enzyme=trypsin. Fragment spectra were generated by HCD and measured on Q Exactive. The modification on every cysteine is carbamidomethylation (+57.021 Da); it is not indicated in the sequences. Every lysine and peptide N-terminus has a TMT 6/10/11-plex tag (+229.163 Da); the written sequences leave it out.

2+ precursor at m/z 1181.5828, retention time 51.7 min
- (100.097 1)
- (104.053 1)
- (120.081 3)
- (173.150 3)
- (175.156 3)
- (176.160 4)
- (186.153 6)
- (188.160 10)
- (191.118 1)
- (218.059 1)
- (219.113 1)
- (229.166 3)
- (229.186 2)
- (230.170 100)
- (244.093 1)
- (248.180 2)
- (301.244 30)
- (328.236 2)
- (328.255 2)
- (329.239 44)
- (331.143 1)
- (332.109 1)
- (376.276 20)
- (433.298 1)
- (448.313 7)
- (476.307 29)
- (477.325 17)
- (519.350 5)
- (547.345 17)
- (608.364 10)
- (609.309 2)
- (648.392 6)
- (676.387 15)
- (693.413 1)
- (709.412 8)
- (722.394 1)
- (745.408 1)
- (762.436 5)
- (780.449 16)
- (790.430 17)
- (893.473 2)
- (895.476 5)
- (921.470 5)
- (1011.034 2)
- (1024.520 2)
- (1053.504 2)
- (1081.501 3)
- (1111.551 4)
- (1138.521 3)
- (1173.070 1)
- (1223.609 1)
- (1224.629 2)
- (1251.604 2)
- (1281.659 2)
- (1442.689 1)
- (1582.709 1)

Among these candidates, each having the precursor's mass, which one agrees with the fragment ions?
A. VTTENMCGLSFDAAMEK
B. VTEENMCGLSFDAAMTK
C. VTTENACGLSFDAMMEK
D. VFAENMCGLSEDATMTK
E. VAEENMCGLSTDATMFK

Choose D, VFAENMCGLSEDATMTK. Matched b and y ions stand at 3 for A, 4 for B, 2 for C, 20 for D and 2 for E.

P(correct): 99%
Labelled peaks: 104.053 is immonium M, 120.081 is immonium F, 191.118 is internal FA-CO, 218.059 is internal CG, 219.113 is internal FA, 230.170 is tag ion, 244.093 is internal EN, 301.244 is a1, 329.239 is b1, 331.143 is internal CGL, 332.109 is internal SED, 376.276 is y1, 448.313 is a2, 476.307 is b2, 477.325 is y2, 519.350 is a3, 547.345 is b3, 608.364 is y3, 648.392 is a4, 676.387 is b4, 709.412 is y4, 762.436 is y5-H2O, 780.449 is y5, 790.430 is b5, 893.473 is a6, 895.476 is y6, 921.470 is b6, 1024.520 is y7, 1053.504 is a7, 1081.501 is b7, 1111.551 is y8, 1138.521 is b8, 1173.070 is precursor-NH3 2+, 1223.609 is a9, 1224.629 is y9, 1251.604 is b9, 1281.659 is y10, 1582.709 is b12